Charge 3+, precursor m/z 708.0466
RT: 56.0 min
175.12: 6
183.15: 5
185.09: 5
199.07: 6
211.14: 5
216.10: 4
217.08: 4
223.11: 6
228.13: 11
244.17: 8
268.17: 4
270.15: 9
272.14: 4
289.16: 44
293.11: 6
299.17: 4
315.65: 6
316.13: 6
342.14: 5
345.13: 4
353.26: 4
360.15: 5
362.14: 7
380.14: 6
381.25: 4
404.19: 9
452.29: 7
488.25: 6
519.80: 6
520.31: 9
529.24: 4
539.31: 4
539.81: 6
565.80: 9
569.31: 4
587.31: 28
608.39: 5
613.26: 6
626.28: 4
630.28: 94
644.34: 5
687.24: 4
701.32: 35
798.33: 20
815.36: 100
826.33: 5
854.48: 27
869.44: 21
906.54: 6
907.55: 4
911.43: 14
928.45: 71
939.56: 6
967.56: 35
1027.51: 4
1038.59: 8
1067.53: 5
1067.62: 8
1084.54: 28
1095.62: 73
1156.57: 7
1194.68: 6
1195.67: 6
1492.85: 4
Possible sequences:
* SGSQKVPLGLAGVLNAPEDNR - very strong, 99%
PTMs: none; Chemical formula: C90H152N28O31; Theoretical neutral mass: 2121.1178 Da; Precursor error: +0.1 ppm; Cleavages seen: 14 of 20; From protein: BHLH domain-containing protein (SMACR_00493, A0A8S9A1P7); Taxon: Sordaria macrospora; Precursor neutral mass: 2121.118 Da
Fragment ions: 815.36: y(7), 630.28: y(5), 1095.62: b(12), 928.45: y(8), 289.16: y(2), 967.56: b(10), 701.32: y(6), 1084.54: y(10), 587.31: b(6), 854.48: b(9), 798.33: y(7)-NH3, 911.43: y(8)-NH3, 228.13: internal-LN, 404.19: y(3), 1038.59: b(11), 1067.62: a(12), 452.29: internal-PLGLA, 488.25: b(5), 613.26: y(5)-NH3, 1194.68: b(13), 315.65: y(5)++, 939.56: a(10), 519.80: b(11)++, 175.12: y(1), 211.14: internal-PL, 360.15: b(4), 183.15: internal-PL-CO, 1027.51: y(9), 381.25: internal-PLGL, 268.17: internal-PLG, 299.17: internal-LNA, 539.31: b(12)-H2O++, 216.10: internal-SQ, 569.31: b(6)-H2O, 1492.85: b(16), 272.14: y(2)-NH3

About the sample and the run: Taxon: Sordaria macrospora. Experimental condition: strain: R19027 (wild type); genotype: wild type; genome: PRJNA391581; material: mycelium; time: 7 days; medium: BMM liquid medium; method: trypsin digestion, pH 8. Digestion of the proteins employed trypsin.